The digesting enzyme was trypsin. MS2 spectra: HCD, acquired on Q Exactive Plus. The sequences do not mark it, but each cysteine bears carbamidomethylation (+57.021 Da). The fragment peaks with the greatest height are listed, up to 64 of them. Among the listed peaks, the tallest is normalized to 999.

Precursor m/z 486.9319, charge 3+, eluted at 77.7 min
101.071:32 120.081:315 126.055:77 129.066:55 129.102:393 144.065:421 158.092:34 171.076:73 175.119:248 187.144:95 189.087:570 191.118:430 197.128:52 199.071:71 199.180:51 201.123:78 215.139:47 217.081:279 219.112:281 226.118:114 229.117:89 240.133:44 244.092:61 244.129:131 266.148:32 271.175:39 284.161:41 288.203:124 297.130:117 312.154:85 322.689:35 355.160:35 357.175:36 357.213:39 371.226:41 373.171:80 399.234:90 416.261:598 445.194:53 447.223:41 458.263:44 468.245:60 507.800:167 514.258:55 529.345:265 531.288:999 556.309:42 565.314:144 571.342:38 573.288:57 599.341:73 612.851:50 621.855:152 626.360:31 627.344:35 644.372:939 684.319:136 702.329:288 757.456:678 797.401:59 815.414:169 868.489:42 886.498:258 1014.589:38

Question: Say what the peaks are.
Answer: 175.119 y1; 288.203 y2; 416.261 y3; 531.288 y4; 266.148 y4 2+; 644.372 y5; 322.689 y5 2+; 757.456 y6; 886.498 y7; 1014.589 y8; 507.800 y8 2+; 565.314 y9 2+; 621.855 y10 2+; 217.081 b2; 445.194 b4; 573.288 b5; 702.329 b6; 815.414 b7; 158.092 y1-NH3; 271.175 y2-NH3; 399.234 y3-NH3; 514.258 y4-NH3; 626.360 y5-H2O; 627.344 y5-NH3; 868.489 y7-H2O; 556.309 y9-H2O 2+; 612.851 y10-H2O 2+; 199.071 b2-H2O; 312.154 b3-H2O; 684.319 b6-H2O; 797.401 b7-H2O; 189.087 a2; 187.144 internal-TL-CO; 197.128 internal-TL-H2O; 201.123 internal-LD-CO; 215.139 internal-TL; 229.117 internal-LD; 244.092 internal-DQ; 244.129 internal-DK; 355.160 internal-DKE-H2O; 357.175 internal-LDQ; 357.213 internal-LDK; 371.226 internal-KEI; 373.171 internal-DKE; 458.263 internal-TLDK; 101.071 immonium Q

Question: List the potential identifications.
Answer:
- DTLDKEILDQIR, 0.99

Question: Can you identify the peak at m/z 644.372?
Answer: The peak at m/z 644.372 is the ion y5, which here means the last 5 residues (LDQIR), charge 1+.

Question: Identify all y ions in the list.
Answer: y1, y2, y3, y4, y5, y6, y7, y8, y9 and y10.